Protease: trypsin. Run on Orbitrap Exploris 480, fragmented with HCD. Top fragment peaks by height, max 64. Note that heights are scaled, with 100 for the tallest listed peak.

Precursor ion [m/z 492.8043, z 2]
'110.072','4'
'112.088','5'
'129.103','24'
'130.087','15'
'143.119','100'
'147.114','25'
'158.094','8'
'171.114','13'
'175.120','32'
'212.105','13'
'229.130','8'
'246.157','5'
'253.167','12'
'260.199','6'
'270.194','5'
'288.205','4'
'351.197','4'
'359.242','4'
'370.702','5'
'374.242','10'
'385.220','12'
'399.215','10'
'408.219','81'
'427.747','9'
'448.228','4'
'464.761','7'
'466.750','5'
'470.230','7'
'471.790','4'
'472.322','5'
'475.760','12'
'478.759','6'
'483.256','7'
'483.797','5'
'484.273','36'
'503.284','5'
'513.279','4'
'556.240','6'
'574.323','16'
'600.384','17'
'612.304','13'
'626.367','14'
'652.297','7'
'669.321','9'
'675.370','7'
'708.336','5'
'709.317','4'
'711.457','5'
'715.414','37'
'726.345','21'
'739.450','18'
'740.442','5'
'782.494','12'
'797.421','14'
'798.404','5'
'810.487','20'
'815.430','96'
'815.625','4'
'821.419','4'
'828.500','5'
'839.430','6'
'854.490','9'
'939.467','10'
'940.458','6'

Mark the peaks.
112.088 imm(R-17); 158.094 y1-17; 175.120 y1; 229.130 y2-17; 246.157 y2; 253.167 b2-17; 270.194 b2; 359.242 y3; 385.220 b3; 427.747 y7-17^2; 472.322 y4; 483.797 parent-18^2; 513.279 b4; 600.384 y5; 626.367 b5; 711.457 a6; 715.414 y6; 739.450 b6; 782.494 a7; 810.487 b7; 854.490 y7-17

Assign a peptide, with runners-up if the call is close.
LRDQLLAR (0.99)

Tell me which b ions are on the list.
b2, b3, b4, b5, b6 and b7.

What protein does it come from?
Alpha-glucan phosphorylase (C3Y92_19675, A0A4P6HPV6, Solidesulfovibrio carbinolicus), residues 473 to 480.